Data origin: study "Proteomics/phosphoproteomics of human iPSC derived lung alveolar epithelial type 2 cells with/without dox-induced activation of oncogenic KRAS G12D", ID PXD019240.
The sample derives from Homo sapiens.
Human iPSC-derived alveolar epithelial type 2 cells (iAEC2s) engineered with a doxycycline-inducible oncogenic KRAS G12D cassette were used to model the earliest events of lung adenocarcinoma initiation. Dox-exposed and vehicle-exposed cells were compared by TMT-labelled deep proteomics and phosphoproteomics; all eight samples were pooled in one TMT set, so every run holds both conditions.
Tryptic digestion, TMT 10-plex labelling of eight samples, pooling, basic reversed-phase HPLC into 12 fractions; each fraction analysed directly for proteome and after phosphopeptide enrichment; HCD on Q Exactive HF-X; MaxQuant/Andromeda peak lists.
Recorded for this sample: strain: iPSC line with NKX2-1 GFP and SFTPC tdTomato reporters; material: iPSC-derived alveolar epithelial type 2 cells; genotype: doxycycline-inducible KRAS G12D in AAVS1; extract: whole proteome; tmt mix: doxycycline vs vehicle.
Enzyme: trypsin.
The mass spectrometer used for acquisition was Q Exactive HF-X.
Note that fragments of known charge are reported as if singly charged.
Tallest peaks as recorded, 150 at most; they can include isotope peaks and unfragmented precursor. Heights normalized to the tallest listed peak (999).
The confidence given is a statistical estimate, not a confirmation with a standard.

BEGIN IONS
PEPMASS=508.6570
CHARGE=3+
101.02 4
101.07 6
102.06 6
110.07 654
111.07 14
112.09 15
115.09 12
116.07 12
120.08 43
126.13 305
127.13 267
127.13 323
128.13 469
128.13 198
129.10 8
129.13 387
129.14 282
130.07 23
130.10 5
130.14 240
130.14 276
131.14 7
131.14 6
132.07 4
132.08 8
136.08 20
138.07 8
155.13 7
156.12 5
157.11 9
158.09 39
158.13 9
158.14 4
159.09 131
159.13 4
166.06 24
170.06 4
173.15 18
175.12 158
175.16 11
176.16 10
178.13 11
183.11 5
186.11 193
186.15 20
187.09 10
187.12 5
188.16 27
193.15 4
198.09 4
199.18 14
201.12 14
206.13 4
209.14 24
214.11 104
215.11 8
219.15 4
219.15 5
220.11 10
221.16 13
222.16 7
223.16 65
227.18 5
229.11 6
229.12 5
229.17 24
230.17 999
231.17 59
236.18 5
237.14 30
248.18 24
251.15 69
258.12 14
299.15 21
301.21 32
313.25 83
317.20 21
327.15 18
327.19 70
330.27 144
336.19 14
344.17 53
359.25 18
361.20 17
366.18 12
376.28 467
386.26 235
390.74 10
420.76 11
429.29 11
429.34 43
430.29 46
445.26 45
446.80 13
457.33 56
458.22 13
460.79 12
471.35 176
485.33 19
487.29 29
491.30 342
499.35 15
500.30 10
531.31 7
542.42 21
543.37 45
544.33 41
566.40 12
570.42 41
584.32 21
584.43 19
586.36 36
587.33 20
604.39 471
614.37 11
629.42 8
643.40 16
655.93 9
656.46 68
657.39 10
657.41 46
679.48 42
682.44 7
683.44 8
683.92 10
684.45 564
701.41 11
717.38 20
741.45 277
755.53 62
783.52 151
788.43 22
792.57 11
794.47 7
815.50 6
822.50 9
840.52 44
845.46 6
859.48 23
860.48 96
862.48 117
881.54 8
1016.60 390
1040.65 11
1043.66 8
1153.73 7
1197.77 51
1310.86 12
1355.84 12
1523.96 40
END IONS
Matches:
* [TMT6plex]-LIK[Succinyl]VHLDK[TMT6plex], probable
Calculated mass: 1522.9489 Da
Matched intensity: 67%
Bond coverage: 5 of 7
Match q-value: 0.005
Protein match: Small ribosomal subunit protein eS7 (RPS7, P62081)
Protein positions: 153-160
Taxon: Homo sapiens
Peak annotations: imm. H at 110.07, imm. H isotope at 111.07, reporter at 126.13, reporter at 127.13, reporter at 127.13, reporter at 128.13, reporter at 128.13, reporter at 129.13, reporter at 129.14, reporter at 130.14, reporter at 130.14, reporter at 131.14, reporter at 131.14, LD-CO internal at 201.12, VH-CO internal at 209.14, HL-CO internal at 223.16, LD internal at 229.12, tag ion at 230.17, tag ion isotope at 231.17, VH internal at 237.14, HL internal at 251.15, y1-NH3 at 359.25, HLD internal at 366.18, y1 at 376.28, y5^2+ at 420.76, b5^2+ at 460.79, y2 at 491.30, y3 at 604.39, a3 at 656.46, b3 at 684.45, y4 at 741.45, a4 at 755.53, b4 at 783.52, y5-H2O at 822.50, y5 at 840.52, precursor at 1523.96